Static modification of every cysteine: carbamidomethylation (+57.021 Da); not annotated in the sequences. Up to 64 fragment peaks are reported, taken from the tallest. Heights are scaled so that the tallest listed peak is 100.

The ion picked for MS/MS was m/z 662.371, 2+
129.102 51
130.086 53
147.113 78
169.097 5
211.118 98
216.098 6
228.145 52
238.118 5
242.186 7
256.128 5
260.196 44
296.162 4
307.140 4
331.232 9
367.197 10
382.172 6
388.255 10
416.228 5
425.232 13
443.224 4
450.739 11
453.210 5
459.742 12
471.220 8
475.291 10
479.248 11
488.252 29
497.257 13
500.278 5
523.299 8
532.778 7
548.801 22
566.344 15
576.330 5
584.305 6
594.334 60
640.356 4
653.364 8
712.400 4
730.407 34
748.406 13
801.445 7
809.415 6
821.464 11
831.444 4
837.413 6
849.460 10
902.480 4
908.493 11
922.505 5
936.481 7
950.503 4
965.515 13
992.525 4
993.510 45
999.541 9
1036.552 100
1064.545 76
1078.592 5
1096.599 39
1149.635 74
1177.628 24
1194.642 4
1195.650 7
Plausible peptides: {"ARPPTAPGTSGALK": "99%"}
Modifications: none | Share of listed intensity explained: 93% | Bond coverage: 10 of 13 | Observed mass: 1322.727 Da
Annotated peaks:
129.102 51 y1-H2O
130.086 53 y1-NH3
147.113 78 y1
169.097 5 int. AP
211.118 98 b2-NH3
216.098 6 int. SGA
228.145 52 b2
238.118 5 int. PGT-H2O
242.186 7 y2-H2O
256.128 5 int. PGT
260.196 44 y2
296.162 4 int. PPT
307.140 4 ?
331.232 9 y3
367.197 10 int. PPTA
382.172 6 ?
388.255 10 y4
416.228 5 b9-H2O^2
425.232 13 b9^2
443.224 4 ?
450.739 11 ?
453.210 5 ?
459.742 12 b10-H2O^2
471.220 8 int. PGTSGA
475.291 10 y5
479.248 11 ?
488.252 29 b11-H2O^2
497.257 13 b11^2
500.278 5 y11^2
523.299 8 b5
532.778 7 b12^2
548.801 22 y12^2
566.344 15 a6
576.330 5 y6
584.305 6 ?
594.334 60 b6
640.356 4 ?
653.364 8 precursor-H2O^2
712.400 4 y8-H2O
730.407 34 y8
748.406 13 b8
801.445 7 y9
809.415 6 ?
821.464 11 a9
831.444 4 b9-H2O
837.413 6 ?
849.460 10 b9
902.480 4 ?
908.493 11 a10
922.505 5 ?
936.481 7 b10
950.503 4 ?
965.515 13 a11
992.525 4 ?
993.510 45 b11
999.541 9 y11
1036.552 100 a12
1064.545 76 b12
1078.592 5 y12-H2O
1096.599 39 y12
1149.635 74 a13
1177.628 24 b13
1194.642 4 ?
1195.650 7 ?

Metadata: Sample conditions: run type: standard. Peptide fragmentation: HCD. Source: synthetic peptides.